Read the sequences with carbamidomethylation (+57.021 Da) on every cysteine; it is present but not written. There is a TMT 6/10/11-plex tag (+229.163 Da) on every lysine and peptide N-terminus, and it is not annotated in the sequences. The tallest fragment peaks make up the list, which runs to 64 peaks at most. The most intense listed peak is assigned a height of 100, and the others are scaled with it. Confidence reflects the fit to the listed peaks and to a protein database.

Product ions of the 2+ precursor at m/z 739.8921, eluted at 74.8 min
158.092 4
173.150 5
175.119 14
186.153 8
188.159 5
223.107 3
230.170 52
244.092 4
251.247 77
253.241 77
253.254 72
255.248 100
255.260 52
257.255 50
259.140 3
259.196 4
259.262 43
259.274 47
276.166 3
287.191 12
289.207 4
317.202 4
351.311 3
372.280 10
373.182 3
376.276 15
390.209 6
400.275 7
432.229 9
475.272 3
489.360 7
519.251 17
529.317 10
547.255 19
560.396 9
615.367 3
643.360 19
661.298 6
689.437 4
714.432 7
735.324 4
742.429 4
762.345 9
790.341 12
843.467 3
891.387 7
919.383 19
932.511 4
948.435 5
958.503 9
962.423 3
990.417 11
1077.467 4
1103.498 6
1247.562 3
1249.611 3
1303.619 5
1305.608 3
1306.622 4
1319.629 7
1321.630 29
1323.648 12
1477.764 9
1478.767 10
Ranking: {"SDDNEEALK": "very likely, 90%"}
Chemical formula: C56[13C]8H105N13[15N]2O24 | Bond coverage: 8 of 8 | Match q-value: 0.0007 | Protein: Adenylate kinase (MGAL_10B014075, A0A8B6GKD6) | Protein's organism: Mytilus galloprovincialis | Measured neutral mass: 1477.770 Da
Explained peaks: 376.28 -> y1, 489.36 -> y2, 560.40 -> y3, 689.44 -> y4, 317.20 -> b1, 432.23 -> b2, 547.26 -> b3, 661.30 -> b4, 790.34 -> b5, 919.38 -> b6, 990.42 -> b7, 1103.50 -> b8, 289.21 -> a1, 762.35 -> a5, 891.39 -> a6, 962.42 -> a7, 1478.77 -> prec, 230.17 -> cleaved tag

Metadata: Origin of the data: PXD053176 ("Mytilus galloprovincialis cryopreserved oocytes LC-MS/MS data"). The biological source of the sample is Mytilus galloprovincialis. Experimental condition: material: oocytes; multiplexed conditions: seawater control, DMSO 1.5 M, ethylene glycol 1.5 M, each cryoprotectant with flash freezing or monitored slow freezing; fraction: 1. Digest: trypsin. The peptides were measured on LTQ Orbitrap Elite.